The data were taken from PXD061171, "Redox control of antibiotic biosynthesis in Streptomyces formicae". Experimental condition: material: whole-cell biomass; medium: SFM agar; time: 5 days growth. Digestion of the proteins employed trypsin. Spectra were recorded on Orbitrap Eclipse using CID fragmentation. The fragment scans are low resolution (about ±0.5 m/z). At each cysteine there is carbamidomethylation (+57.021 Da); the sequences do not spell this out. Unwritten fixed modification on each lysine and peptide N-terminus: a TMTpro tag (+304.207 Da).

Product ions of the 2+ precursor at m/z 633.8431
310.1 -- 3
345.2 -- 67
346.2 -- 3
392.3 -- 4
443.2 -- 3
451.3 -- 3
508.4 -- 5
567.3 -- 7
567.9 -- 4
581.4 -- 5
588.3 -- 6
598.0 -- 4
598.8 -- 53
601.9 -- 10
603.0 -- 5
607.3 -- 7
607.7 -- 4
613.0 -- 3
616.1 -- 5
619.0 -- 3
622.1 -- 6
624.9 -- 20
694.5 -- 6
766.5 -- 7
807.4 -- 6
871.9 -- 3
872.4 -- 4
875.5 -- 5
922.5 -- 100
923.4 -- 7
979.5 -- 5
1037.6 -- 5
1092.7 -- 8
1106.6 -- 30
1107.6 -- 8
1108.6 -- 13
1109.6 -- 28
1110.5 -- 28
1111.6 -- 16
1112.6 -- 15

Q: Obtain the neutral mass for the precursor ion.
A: From (m/z − 1.00728) × 2 we get 1265.672 Da.

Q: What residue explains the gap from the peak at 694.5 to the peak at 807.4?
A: A residue mass of 113.1, that of leucine or isoleucine (L/I), matches the observed gap of 112.9.

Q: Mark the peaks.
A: y3 345.2 | b1 392.3 | y4-NH3 443.2 | prec-H2O++ 624.9 | b4 694.5 | b5 807.4 | y8 875.5 | b6 922.5 | b6 iso1 923.4 | b7 979.5 | b8 1092.7

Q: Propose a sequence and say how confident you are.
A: SACALDGLR
Posterior probability: 0.99

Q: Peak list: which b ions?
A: b1, b4, b5, b6, b7 and b8.